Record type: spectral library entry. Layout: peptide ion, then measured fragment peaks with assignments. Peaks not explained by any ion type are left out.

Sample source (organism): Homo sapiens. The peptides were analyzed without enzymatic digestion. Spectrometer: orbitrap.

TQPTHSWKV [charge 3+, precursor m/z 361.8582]
84.045=60 [imm(Q-NH3)]
84.082=76 [imm(K-NH3)]
101.072=27 [imm(Q)]
110.072=100 [imm(H)]
159.092=8 [imm(W)]
212.104=14 [b2-H2O]
229.156=5 [y2-NH3]
230.114=48 [b2]
246.182=25 [y2]
432.265=6 [y3]
519.291=16 [y4]
656.348=21 [y5]
757.402=9 [y6]
854.462=19 [y7]
Certainty: 0.99

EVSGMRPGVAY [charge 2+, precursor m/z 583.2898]
84.045=4 [imm(E-H2O)]
102.056=7 [a1]
136.076=26 [imm(Y)]
143.118=3 [internal VA-CO]
155.082=3 [internal PG]
171.112=2 [internal VA]
182.082=43 [y1]
187.108=9 [internal VS]
201.124=72 [a2]
211.108=7 [b2-H2O]
229.119=12 [b2]
253.119=18 [y2]
254.150=4 [internal PGV]
298.141=2 [b3-H2O]
325.188=3 [internal PGVA]
355.161=2 [b4-H2O]
432.206=2 [internal SGMR]
506.263=4 [y5]
642.300=5 [b6-H2O]
660.307=2 [b6]
662.359=7 [y6]
796.372=7 [b8-H2O]
850.428=21 [y8]
885.458=3 [a9]
895.445=23 [b9-H2O]
913.447=3 [b9]
937.458=100 [y9]
966.476=9 [b10-H2O]
Certainty: 0.99

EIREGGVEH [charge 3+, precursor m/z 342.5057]
72.080=45 [imm(V)]
84.045=38 [imm(E-H2O)]
86.097=19 [imm(L/I)]
102.055=28 [a1]
110.072=37 [imm(H)]
112.088=8 [imm(R-NH3)]
156.077=100 [y1]
215.140=7 [a2]
267.109=48 [y2-H2O]
285.120=27 [y2]
286.151=5 [internal RE]
381.225=48 [b3-H2O]
384.188=11 [y3]
441.209=12 [y4]
498.232=5 [y5]
510.267=14 [b4-H2O]
567.290=15 [b5-H2O]
624.311=18 [b6-H2O]
741.390=3 [b7]
765.364=11 [y7-H2O]
783.376=5 [y7]
1025.503=14 [prec]
Certainty: 0.99

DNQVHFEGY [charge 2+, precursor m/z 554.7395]
84.044=17 [imm(E-H2O)]
88.040=45 [a1]
101.072=20 [imm(Q)]
102.055=15 [imm(E)]
110.072=36 [imm(H)]
120.081=28 [imm(F)]
136.076=100 [imm(Y)]
182.082=94 [y1]
202.083=7 [a2]
212.068=6 [b2-H2O]
213.051=14 [b2-NH3]
230.078=25 [b2]
237.134=11 [internal VH]
239.103=56 [y2]
257.141=4 [internal HF-CO]
277.119=7 [internal FE]
285.135=22 [internal HF]
334.140=4 [internal FEG]
341.110=5 [b3-NH3]
358.135=14 [b3]
365.192=5 [internal QVH]
384.206=5 [internal VHF]
396.166=12 [internal HFE-H2O]
414.179=12 [internal HFE]
457.205=5 [b4]
471.198=6 [internal HFEG]
513.250=3 [internal VHFE]
566.268=4 [a5]
577.241=9 [b5-NH3]
594.261=12 [b5]
652.268=22 [y5]
741.321=6 [b6]
751.341=16 [y6]
853.350=7 [b7-NH3]
862.375=6 [y7-NH3]
870.379=10 [b7]
879.395=4 [y7]
910.367=3 [b8-NH3]
Certainty: 0.99

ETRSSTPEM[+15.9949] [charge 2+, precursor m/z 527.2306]
74.061=2 [imm(T)]
84.045=2 [imm(E-H2O)]
102.055=4 [a1]
166.053=100 [y1]
199.107=8 [internal TP]
213.087=2 [b2-H2O]
227.102=20 [internal PE]
277.086=13 [y2-H2O]
295.097=7 [y2]
328.151=7 [y3-CH4SO]
374.139=12 [y3-H2O]
387.201=3 [b3]
392.149=60 [y3]
533.267=5 [a5]
561.267=4 [b5]
634.317=27 [a6]
644.300=31 [b6-H2O]
662.312=73 [b6]
870.393=4 [b8-H2O]
888.402=44 [b8]
Certainty: 0.99